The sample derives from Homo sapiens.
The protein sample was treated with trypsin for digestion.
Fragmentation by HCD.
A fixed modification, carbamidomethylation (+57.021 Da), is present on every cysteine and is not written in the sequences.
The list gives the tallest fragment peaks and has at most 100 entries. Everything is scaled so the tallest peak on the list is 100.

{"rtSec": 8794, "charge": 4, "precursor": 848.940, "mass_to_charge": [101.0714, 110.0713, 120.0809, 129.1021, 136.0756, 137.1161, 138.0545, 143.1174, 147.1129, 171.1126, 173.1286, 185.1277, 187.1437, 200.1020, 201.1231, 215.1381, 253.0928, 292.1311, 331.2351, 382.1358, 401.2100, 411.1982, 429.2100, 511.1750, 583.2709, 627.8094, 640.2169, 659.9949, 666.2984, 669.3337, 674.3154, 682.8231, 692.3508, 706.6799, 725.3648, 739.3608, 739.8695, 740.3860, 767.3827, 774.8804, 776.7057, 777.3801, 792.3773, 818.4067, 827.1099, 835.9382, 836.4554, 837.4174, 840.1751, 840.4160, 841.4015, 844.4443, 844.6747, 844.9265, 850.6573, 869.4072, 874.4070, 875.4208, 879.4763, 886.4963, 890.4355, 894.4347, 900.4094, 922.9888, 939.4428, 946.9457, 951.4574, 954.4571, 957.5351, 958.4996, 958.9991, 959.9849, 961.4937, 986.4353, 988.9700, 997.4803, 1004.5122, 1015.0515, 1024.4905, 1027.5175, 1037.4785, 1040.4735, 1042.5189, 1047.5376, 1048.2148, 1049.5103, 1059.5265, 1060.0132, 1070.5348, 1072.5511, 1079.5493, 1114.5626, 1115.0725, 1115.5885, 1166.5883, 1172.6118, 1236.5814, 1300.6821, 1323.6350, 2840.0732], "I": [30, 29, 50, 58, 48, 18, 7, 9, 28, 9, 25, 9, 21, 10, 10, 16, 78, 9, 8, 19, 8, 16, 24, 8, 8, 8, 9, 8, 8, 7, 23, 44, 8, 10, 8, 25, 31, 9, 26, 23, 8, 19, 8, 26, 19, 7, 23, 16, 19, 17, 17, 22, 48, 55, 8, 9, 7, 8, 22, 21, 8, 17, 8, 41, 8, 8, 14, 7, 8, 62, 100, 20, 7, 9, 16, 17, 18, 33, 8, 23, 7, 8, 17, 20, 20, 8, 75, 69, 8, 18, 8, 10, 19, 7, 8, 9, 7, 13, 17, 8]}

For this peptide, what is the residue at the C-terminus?
That is lysine (K).

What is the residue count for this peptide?
Residue count: 32.

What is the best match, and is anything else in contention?
N(+0.98)HEEEVKGLQAQIASSGLTVEVDAPKSQDLAK (prob. 99%)

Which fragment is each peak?
147.1129,y1
331.2351,y3
886.4963,y8
957.5351,y9
1072.5511,y10
1300.6821,y12
835.9382,y16++
879.4763,y17++
922.9888,y18++
958.4996,y19++
1015.0515,y20++
1047.5376,y30+++
253.0928,b2
382.1358,b3
511.1750,b4
640.2169,b5
1037.4785,b9
583.2709,b10++
1236.5814,b11
682.8231,b12++
739.3608,b13++
774.8804,b14++
818.4067,b15++
890.4355,b17++
997.4803,b19++
129.1021,y1-H2O
201.1231,y2-NH3
674.3154,b12-NH3++
988.9700,b19-NH3++
844.4443,precursor-H2O++++
844.6747,precursor-NH3++++
101.0714,immonium Q
110.0713,immonium H
844.9265,precursor-NH3++++ M+1
958.9991,y19++ M+1